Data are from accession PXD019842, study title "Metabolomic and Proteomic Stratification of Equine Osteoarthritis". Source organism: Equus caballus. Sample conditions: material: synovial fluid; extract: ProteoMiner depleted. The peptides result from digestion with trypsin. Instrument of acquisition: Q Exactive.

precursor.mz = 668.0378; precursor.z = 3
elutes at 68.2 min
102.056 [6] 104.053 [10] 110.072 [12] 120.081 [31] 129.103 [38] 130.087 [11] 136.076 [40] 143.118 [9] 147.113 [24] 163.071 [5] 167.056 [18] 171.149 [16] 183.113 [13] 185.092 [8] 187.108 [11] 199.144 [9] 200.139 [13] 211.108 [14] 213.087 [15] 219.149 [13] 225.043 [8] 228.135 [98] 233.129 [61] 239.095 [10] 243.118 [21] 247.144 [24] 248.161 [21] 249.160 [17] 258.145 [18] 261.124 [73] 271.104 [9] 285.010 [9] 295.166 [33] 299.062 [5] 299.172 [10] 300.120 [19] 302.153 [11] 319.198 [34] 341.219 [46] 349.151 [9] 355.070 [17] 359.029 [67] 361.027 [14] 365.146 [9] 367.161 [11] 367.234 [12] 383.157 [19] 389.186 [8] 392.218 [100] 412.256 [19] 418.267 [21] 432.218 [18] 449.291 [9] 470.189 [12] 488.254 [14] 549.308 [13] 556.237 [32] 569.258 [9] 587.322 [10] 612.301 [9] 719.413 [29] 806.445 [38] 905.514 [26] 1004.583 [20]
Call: INLAPDSTSVVVSGLMVATK - near certain, 99%
Mods: none | Elemental formula: C87H152N22O29S | Theoretical neutral mass: 2001.0816 Da | Precursor mass error: +5.0 ppm | From protein: Fibronectin (FN1, Q28377) | Taxon: Equus caballus
Peak assignments: 147.11 = y1, 248.16 = y2, 319.20 = y3, 418.27 = y4, 549.31 = y5, 719.41 = y7, 806.45 = y8, 905.51 = y9, 1004.58 = y10, 228.14 = b2, 341.22 = b3, 412.26 = b4, 129.10 = y1-H2O, 130.09 = y1-NH3, 211.11 = b2-NH3, 200.14 = a2, 258.15 = int(SGL), 299.17 = int(NLA), 300.12 = int(PDS), 302.15 = int(GLM), 389.19 = int(SGLM), 104.05 = imm. M